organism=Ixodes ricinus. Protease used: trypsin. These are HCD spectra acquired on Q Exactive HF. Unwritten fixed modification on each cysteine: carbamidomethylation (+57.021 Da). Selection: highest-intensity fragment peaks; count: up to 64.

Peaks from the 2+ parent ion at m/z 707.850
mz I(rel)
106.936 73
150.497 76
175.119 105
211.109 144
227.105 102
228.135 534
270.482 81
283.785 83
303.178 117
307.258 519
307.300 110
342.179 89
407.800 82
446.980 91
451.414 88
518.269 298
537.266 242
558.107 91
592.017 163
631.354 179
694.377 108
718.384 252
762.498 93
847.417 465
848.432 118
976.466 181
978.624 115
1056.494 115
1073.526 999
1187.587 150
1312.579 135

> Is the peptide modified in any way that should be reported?
Nope.

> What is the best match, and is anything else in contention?
LNNPEESISQGAR
Est. probability: 0.99

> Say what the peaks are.
y1 175.119; b2-NH3 211.109; internal PE 227.105; b2 228.135; y3 303.178; b3 342.179; y5 518.269; y10 2+ 537.266; y6 631.354; y7 718.384; y9 976.466; y10-NH3 1056.494; y10 1073.526

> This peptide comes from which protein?
Putative insulin growth factor binding protein (A0A0K8RNJ5), residues 107 to 119; the same sequence is also encoded elsewhere (other genes: 1).

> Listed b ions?
b2 and b3.

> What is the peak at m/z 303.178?
Identity of m/z 303.178: y3 - the last 3 residues (GAR), charge 1+.